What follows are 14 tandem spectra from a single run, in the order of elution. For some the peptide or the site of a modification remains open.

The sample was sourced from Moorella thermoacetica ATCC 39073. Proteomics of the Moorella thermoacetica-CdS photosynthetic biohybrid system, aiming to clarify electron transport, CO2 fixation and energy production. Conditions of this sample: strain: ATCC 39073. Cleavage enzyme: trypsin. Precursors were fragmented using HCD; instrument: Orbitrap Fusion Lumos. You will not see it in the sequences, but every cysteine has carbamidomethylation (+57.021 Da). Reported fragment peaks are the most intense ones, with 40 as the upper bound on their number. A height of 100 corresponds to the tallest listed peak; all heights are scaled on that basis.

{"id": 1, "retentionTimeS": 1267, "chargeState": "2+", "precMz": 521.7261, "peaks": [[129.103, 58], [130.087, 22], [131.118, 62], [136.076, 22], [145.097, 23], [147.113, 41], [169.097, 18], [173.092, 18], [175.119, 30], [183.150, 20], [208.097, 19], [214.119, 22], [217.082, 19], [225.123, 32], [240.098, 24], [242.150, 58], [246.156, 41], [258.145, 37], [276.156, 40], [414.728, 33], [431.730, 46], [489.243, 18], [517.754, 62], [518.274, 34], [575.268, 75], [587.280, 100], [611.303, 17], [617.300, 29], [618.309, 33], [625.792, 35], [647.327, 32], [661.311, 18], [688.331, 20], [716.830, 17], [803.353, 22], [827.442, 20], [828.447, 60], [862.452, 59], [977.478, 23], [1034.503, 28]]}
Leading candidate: AN[Ammonia-loss]ADTPEDAR
Estimated confidence: 0.70
Ions assigned: 175.119 [y1], 246.156 [y2], 587.280 [y5], 688.331 [y6], 803.353 [y7], 240.098 [b3]

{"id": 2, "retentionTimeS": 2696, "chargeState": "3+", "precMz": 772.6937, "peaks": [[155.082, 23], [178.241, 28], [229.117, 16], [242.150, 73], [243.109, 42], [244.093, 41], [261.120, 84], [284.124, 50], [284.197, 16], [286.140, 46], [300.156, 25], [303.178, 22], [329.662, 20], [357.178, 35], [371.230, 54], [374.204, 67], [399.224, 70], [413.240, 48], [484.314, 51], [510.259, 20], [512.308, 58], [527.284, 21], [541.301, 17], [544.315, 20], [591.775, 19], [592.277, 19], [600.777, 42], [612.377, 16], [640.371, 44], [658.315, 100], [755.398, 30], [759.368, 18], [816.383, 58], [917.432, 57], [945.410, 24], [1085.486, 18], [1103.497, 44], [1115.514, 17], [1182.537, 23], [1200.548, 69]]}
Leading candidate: SGAFGGQEGPGVAPGETGTPEEQR at M+1
Estimated confidence: 0.90
Ions assigned: 303.178 [y2], 658.315 [y5], 329.662 [y5++], 759.368 [y6], 816.383 [y7], 917.432 [y8], 1103.497 [y10], 1200.548 [y11], 600.777 [y11++], 945.410 [b11], 1115.514 [b13], 1085.486 [y10-H2O], 1182.537 [y11-H2O], 591.775 [y11-H2O++], 243.109 [internal GGQ], 284.124 [internal EGP], 357.178 [internal TGTP], 592.277 [y11-H2O++ 13C]

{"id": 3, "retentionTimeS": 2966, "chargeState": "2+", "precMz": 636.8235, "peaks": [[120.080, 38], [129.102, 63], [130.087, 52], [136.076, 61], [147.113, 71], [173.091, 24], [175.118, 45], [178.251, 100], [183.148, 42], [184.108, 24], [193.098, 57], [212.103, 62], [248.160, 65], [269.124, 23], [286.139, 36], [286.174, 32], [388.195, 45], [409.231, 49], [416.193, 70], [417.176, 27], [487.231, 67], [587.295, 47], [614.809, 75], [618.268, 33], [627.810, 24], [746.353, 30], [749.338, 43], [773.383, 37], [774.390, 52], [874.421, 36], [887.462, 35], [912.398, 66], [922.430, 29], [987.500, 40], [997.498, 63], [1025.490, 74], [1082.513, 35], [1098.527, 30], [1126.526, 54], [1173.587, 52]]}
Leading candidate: VGELQAEYLTK + a sodium ion in place of a proton (+21.982 Da) (site open)
Estimated confidence: 0.90
Protein: D-xylose-binding periplasmic protein (Moth_2022, Q2RGX1)
Species: Moorella thermoacetica
Ions assigned: 147.113 [y1], 248.160 [y2], 874.421 [y7], 987.500 [y8], 1173.587 [y10], 587.295 [y10++], 286.139 [b3], 749.338 [b7], 912.398 [b8], 1025.490 [b9], 1126.526 [b10], 130.087 [y1-NH3], 1098.527 [y9-H2O], 129.102 [a2], 997.498 [a9], 627.810 [precursor-H2O++], 136.076 [immonium Y]

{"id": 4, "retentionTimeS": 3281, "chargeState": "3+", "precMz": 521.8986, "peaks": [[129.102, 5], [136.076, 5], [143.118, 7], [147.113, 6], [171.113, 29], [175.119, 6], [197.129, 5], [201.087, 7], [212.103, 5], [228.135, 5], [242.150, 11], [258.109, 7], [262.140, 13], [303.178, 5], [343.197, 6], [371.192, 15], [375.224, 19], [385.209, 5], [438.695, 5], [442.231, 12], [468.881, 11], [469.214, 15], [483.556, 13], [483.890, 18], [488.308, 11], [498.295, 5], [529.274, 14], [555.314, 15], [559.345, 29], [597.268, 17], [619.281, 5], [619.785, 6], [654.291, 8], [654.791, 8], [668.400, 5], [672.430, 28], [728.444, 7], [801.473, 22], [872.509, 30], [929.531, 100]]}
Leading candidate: DPNPELMVTPEQR with a calcium ion in place of two protons (+37.947 Da); the site is not settled
Estimated confidence: 0.40
Ions assigned: 175.119 [y1], 303.178 [y2], 529.274 [y4], 619.281 [y10++], 483.556 [y12+++], 483.890 [y12+++ 13C], 619.785 [y10++ 13C]

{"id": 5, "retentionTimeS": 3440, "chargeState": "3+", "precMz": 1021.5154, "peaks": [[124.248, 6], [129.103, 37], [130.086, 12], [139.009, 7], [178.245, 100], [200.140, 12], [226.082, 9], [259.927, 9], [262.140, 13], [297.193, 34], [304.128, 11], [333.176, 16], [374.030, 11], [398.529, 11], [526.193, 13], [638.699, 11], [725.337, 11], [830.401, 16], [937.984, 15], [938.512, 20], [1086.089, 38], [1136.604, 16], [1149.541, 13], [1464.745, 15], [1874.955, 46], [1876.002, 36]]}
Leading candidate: GDNQQM[Oxidation]VTPAKPVTLTLTYRPEGVDADK at M+2
Estimated confidence: 0.70
Competing matches: GDN[Deamidated]QQM[Oxidation]VTPAKPVTLTLTYRPEGVDADK at M+1 (prob. 0.10)
The extra dalton could be deamidation or an isotope peak.
Ions assigned, taking the likeliest candidate: 262.140 [y2], 333.176 [y3], 830.401 [y8], 1149.541 [y10], 1464.745 [y13], 1874.955 [y17], 937.984 [y17++], 1086.089 [y20++], 1136.604 [y21++], 129.103 [y1-H2O], 130.086 [y1-NH3], 526.193 [b5-NH3], 297.193 [internal PAK]

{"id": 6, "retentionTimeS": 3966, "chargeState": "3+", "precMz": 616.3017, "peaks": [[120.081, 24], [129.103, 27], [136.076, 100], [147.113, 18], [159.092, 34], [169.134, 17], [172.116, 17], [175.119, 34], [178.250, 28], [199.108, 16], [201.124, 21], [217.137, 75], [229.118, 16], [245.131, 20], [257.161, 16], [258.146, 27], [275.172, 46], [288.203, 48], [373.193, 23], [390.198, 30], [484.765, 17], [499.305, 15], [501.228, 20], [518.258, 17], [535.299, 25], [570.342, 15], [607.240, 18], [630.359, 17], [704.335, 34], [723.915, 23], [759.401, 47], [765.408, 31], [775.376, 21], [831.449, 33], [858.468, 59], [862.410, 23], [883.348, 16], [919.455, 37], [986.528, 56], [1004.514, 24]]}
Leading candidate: FPHLVGNYGSAWQN[Deamidated]QK
Estimated confidence: 0.98
Mass error: +1.9 ppm
Ions assigned: 147.113 [y1], 275.172 [y2], 390.198 [y3], 518.258 [y4], 704.335 [y5], 775.376 [y6], 862.410 [y7], 245.131 [b2], 765.408 [b7], 129.103 [y1-H2O], 257.161 [y2-H2O], 258.146 [y2-NH3], 501.228 [y4-NH3], 217.137 [a2], 120.081 [immonium F], 136.076 [immonium Y], 159.092 [immonium W]

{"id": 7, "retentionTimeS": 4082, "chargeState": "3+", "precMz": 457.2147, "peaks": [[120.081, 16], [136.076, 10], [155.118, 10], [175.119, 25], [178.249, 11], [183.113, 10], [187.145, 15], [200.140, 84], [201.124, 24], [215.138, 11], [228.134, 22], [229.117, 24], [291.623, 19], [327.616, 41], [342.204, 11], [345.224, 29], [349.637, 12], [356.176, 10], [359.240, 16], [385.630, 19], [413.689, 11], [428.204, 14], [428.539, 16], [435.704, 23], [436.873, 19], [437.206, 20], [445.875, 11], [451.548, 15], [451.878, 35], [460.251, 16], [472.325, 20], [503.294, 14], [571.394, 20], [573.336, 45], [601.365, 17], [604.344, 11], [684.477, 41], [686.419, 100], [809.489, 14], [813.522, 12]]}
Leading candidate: SDLATENLEALR with a potassium ion in place of a proton (+37.956 Da) (unlocalised)
Estimated confidence: 0.30
Ions assigned: 175.119 [y1], 359.240 [y3], 601.365 [y5], 428.204 [y11+++], 451.548 [precursor-NH3+++], 428.539 [y11+++ 13C]

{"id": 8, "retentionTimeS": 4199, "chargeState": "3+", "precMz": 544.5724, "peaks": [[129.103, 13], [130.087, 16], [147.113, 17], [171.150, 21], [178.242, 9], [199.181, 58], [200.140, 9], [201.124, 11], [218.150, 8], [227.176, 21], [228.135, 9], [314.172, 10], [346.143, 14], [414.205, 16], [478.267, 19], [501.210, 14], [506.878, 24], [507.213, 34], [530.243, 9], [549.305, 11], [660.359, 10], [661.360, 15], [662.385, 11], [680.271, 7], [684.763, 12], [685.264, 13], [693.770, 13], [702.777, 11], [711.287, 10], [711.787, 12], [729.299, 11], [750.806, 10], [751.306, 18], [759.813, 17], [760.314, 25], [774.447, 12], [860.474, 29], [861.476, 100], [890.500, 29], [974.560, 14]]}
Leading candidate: LPNGFTWEDGSGSVK with a calcium ion in place of two protons (+37.947 Da) (unlocalised)
Estimated confidence: 0.40
Ions assigned: 147.113 [y1], 711.287 [y13++], 759.813 [y14++], 506.878 [y14+++], 129.103 [y1-H2O], 130.087 [y1-NH3], 702.777 [y13-NH3++], 750.806 [y14-H2O++], 751.306 [y14-NH3++], 507.213 [y14+++ 13C], 711.787 [y13++ 13C], 760.314 [y14++ 13C]

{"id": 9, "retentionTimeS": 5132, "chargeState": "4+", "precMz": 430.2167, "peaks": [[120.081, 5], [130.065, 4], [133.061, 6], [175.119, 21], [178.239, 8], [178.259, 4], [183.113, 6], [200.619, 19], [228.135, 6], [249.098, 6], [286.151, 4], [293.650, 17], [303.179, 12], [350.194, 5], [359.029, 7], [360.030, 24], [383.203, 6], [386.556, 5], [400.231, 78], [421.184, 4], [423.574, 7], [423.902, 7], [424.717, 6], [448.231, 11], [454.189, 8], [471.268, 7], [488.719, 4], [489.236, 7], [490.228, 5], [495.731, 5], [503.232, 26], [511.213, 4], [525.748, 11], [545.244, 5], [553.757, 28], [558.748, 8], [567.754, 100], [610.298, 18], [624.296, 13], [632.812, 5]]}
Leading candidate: LNPETLAVEELAPQR + a calcium ion in place of two protons (+37.947 Da) (site open)
Estimated confidence: 0.90
Ions assigned: 175.119 [y1], 303.179 [y2], 400.231 [y3], 200.619 [y3++], 471.268 [y4], 490.228 [y8++], 525.748 [y9++], 632.812 [y11++], 228.135 [b2], 286.151 [y2-NH3], 383.203 [y3-NH3], 624.296 [y11-NH3++]

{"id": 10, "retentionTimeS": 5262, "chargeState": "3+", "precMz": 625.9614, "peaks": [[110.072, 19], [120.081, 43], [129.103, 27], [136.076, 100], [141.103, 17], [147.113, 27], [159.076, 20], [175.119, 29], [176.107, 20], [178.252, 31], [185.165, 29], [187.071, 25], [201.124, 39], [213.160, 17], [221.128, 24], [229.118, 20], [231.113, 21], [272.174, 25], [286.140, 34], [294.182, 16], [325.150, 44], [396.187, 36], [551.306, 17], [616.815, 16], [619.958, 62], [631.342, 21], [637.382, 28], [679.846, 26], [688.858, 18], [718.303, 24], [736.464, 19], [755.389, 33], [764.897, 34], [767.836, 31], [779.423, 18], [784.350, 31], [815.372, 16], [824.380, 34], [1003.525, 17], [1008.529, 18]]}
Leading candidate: EVIVAGVISGEPSMYMR plus a calcium ion in place of two protons (+37.947 Da), site not determined
Estimated confidence: 0.25
Ions assigned: 175.119 [y1], 784.350 [y6], 718.303 [y13++], 767.836 [y14++], 824.380 [y15++], 229.118 [b2], 815.372 [y15-H2O++], 201.124 [a2], 619.958 [precursor-H2O+++], 136.076 [immonium Y]

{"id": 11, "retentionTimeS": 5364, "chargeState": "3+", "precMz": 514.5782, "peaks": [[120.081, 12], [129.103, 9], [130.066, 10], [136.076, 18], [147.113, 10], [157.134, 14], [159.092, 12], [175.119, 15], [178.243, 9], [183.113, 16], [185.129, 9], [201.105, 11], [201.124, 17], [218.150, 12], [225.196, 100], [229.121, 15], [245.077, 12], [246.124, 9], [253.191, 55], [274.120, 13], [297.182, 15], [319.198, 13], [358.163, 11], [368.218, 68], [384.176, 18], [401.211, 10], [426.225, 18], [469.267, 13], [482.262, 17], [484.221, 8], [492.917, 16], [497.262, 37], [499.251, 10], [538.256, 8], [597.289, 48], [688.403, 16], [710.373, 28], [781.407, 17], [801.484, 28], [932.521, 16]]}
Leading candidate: EVSWEEALDYTAK at M+1
Estimated confidence: 0.99
Ions assigned: 147.113 [y1], 218.150 [y2], 319.198 [y3], 482.262 [y4], 597.289 [y5], 710.373 [y6], 781.407 [y7], 229.121 [b2], 129.103 [y1-H2O], 484.221 [b4-H2O], 201.124 [a2], 136.076 [immonium Y], 159.092 [immonium W]

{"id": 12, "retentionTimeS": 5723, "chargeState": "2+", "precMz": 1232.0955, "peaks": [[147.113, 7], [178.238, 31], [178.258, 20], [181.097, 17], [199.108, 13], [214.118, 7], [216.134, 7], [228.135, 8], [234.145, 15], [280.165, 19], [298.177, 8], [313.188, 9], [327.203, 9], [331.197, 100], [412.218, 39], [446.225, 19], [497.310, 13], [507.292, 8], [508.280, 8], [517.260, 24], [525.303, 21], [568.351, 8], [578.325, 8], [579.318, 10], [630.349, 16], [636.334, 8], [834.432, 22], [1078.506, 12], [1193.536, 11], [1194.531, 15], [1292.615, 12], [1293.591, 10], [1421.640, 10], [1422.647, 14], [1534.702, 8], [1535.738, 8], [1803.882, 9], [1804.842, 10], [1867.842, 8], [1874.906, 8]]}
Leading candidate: PTVNLAGM[Oxidation]QLEVDEDGFIADPSK at M+1
Estimated confidence: 0.98
Protein: DsrC-like protein (Moth_1632, Q2RI05)
Species: Moorella thermoacetica
Ions assigned: 147.113 [y1], 234.145 [y2], 331.197 [y3], 446.225 [y4], 517.260 [y5], 630.349 [y6], 834.432 [y8], 1078.506 [y10], 1193.536 [y11], 1292.615 [y12], 1421.640 [y13], 199.108 [b2], 298.177 [b3], 412.218 [b4], 525.303 [b5], 216.134 [y2-H2O], 313.188 [y3-H2O], 181.097 [b2-H2O], 280.165 [b3-H2O], 507.292 [b5-H2O], 508.280 [b5-NH3], 578.325 [b6-H2O], 579.318 [b6-NH3], 636.334 [b7-NH3], 497.310 [a5], 214.118 [internal VN], 228.135 [internal NL], 327.203 [internal VNL], 1194.531 [y11 13C], 1422.647 [y13 13C]

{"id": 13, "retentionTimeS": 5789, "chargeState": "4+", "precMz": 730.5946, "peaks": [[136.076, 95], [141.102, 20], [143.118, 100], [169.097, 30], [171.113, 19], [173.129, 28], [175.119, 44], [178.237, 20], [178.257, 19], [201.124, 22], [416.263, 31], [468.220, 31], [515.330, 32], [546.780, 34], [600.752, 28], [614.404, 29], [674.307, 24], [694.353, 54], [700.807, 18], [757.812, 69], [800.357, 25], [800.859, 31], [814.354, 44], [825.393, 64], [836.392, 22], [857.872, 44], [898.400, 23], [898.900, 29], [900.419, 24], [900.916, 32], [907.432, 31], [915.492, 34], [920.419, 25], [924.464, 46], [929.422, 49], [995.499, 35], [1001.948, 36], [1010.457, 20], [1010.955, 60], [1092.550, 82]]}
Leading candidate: unidentified

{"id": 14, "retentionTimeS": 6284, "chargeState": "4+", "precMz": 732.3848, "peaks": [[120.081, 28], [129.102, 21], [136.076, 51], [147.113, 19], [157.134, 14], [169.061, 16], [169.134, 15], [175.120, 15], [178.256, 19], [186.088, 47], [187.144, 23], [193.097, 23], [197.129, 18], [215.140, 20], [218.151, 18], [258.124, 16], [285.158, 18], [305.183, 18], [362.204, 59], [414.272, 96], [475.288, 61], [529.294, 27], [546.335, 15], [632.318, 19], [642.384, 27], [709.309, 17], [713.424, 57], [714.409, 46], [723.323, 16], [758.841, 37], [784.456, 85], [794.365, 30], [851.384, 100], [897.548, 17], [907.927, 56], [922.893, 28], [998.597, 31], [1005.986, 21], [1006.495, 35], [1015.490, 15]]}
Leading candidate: GQVFMNFHFHEAAANLLTIAALDPVAK at M+1
Estimated confidence: 0.99
Ions assigned: 147.113 [y1], 218.151 [y2], 414.272 [y4], 529.294 [y5], 642.384 [y6], 713.424 [y7], 784.456 [y8], 897.548 [y9], 998.597 [y10], 186.088 [b2], 285.158 [b3], 723.323 [b12++], 758.841 [b13++], 794.365 [b14++], 851.384 [b15++], 907.927 [b16++], 129.102 [y1-H2O], 169.061 [b2-NH3], 1005.986 [b18-H2O++], 1006.495 [b18-NH3++], 169.134 [internal PV-CO], 187.144 [internal LT-CO], 197.129 [internal PV], 215.140 [internal LT], 120.081 [immonium F]